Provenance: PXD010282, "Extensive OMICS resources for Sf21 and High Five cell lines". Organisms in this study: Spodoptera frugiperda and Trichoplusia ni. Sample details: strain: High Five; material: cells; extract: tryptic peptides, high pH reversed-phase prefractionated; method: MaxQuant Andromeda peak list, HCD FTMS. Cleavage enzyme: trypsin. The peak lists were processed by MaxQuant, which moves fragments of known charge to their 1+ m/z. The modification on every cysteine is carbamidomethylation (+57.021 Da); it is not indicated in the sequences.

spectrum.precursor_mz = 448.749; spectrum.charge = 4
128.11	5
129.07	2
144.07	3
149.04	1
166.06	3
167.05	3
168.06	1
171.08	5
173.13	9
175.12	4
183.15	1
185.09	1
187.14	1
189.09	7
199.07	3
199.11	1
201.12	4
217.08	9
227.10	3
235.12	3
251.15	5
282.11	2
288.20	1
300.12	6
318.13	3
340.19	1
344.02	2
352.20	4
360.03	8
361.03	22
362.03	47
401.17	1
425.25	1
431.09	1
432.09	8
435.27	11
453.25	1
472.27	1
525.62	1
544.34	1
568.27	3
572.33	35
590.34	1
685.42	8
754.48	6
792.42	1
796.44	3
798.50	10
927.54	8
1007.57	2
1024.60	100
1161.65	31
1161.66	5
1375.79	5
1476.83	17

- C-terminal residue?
  Arginine, written R.

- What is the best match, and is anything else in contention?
  VTDTTIHPELLHFIR
Assignment confidence: 99%

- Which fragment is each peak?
  a2+: 173.13
y1+: 175.12
int TD-CO: 189.09
int TD-H2O: 199.07
int PE-CO: 199.11
b2+: 201.12
int TD: 217.08
int PE: 227.10
int HP: 235.12
int IH: 251.15
y2+: 288.20
int TDT-H2O: 300.12
int TDT: 318.13
int PEL: 340.19
int TIH: 352.20
y3+: 435.27
y4+: 572.33
y5+: 685.42
y13++: 796.44
y6+: 798.50
y7+: 927.54
y8-NH3+: 1007.57
y8+: 1024.60
y9+: 1161.65
y11+: 1375.79
y12+: 1476.83

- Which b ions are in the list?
  b2.